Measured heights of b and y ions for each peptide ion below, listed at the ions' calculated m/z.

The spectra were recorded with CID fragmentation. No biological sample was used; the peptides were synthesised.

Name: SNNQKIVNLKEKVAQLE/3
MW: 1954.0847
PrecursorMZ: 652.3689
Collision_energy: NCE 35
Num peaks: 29
202.082 2 b2
261.145 4 y2
343.185 4 b6++
389.203 6 y3
392.719 38 b7++
449.741 80 b8++
529.316 62 y9++
570.330 2 b10++
572.279 2 b5
586.338 12 y10++
634.852 24 b11++
635.872 12 y11++
685.363 22 b6
687.404 8 y6
692.414 6 y12++
698.899 6 b12++
748.433 6 b13++
756.461 4 y13++
784.431 100 b7
816.446 12 y7
820.491 4 y14++
847.981 18 b15++
877.512 10 y15++
898.474 70 b8
904.523 14 b16++
934.534 16 y16++
944.541 6 y8
1011.558 6 b9
1057.625 74 y9

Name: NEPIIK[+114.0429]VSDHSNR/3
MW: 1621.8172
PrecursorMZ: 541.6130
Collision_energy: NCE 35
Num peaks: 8
244.093 6 b2
498.280 4 b8++
513.253 1 y4
528.763 1 y8++
585.305 2 y9++
641.847 3 y10++
690.373 100 y11++
754.894 2 y12++

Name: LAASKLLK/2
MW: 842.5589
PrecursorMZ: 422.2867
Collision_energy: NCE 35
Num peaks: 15
147.113 6 y1
185.128 31 b2
256.166 4 b3
260.197 3 y2
330.226 38 y6++
343.198 2 b4
365.745 45 y7++
373.281 4 y3
471.293 2 b5
501.376 5 y4
584.377 4 b6
588.408 17 y5
659.445 100 y6
697.461 18 b7
730.482 22 y7

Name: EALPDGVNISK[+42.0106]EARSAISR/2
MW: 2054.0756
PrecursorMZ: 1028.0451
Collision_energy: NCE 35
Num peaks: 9
533.304 2 y5
760.442 4 y7
761.897 1 b14++
765.423 100 y14++
840.931 1 b16++
871.463 5 y16++
928.005 2 y17++
963.524 14 y18++
996.500 4 b10

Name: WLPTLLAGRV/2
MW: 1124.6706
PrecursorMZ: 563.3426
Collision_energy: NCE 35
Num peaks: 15
300.171 27 b2
331.209 7 y3
402.246 7 y4
413.761 55 y8++
470.303 1 y9++
498.271 1 b4
504.803 33 b9++
515.330 10 y5
611.355 6 b5
628.414 2 y6
724.439 5 b6
729.462 2 y7
795.476 6 b7
826.515 100 y8
1008.599 1 b9

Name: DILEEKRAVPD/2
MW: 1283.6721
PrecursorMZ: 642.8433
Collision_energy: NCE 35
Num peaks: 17
229.118 14 b2
342.202 12 b3
343.203 4 y6++
407.725 8 y7++
471.245 13 b4
472.246 11 y8++
527.798 2 b9++
528.788 73 y9++
557.304 100 y5
576.325 4 b10++
585.330 45 y10++
600.288 17 b5
685.399 60 y6
728.383 7 b6
814.442 64 y7
943.484 39 y8
1056.568 19 y9

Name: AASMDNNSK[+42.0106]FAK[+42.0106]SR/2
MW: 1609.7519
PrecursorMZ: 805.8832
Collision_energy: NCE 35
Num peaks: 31
230.114 1 b3
262.151 29 y2
361.154 2 b4
432.257 43 y3
454.253 1 y7++
476.181 11 b5
503.294 65 y4
511.275 2 y8++
554.740 3 b10++
568.296 4 y9++
590.224 6 b6
625.810 8 y10++
650.362 100 y5
675.311 3 b12++
691.330 23 y11++
704.267 11 b7
718.827 3 b13++
734.846 61 y12++
770.365 14 y13++
791.299 8 b8
820.468 34 y6
907.500 47 y7
961.404 18 b9
1021.543 29 y8
1108.473 19 b10
1135.585 36 y9
1179.510 15 b11
1250.612 32 y10
1349.615 30 b12
1381.653 3 y11
1436.647 10 b13